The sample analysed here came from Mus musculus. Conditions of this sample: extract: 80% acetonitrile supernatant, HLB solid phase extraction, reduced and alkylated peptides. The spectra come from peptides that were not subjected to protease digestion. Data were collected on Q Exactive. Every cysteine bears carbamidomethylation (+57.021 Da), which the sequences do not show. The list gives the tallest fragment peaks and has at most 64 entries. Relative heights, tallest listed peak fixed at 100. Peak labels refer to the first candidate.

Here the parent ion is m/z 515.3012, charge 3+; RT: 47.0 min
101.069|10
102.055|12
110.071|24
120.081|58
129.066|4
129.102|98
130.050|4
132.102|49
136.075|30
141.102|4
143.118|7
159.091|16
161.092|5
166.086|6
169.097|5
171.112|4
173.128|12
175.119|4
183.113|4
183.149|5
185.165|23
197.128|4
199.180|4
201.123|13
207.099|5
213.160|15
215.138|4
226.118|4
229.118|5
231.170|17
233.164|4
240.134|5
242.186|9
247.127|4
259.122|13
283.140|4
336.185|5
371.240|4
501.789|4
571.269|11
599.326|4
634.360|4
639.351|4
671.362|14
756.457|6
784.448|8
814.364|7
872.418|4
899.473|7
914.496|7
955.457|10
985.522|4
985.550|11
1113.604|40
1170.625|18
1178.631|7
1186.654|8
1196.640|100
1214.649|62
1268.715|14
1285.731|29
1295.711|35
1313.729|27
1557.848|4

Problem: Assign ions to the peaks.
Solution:
b11-18	1196.640
b11	1214.649
imm F	120.081
y1	132.102
b10	1113.604
b12-18	1295.711
a12	1285.731
b12	1313.729
imm H	110.071
y2	231.170
y2-18	213.160
int(TV)	201.123
int(TV-28)	173.128
b9	985.550
imm Q	101.069
b2	242.186
a11	1186.654
int(IT)	215.138
int(IT-18)	197.128
int(TV-18)	183.113

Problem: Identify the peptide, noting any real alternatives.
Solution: KITTVFSHAQTVVL (firm, 99%)

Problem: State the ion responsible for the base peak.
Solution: The annotation at m/z 1196.640 is b11-18, which stands for the first 11 residues (KITTVFSHAQT), charge 1+ after loss of water.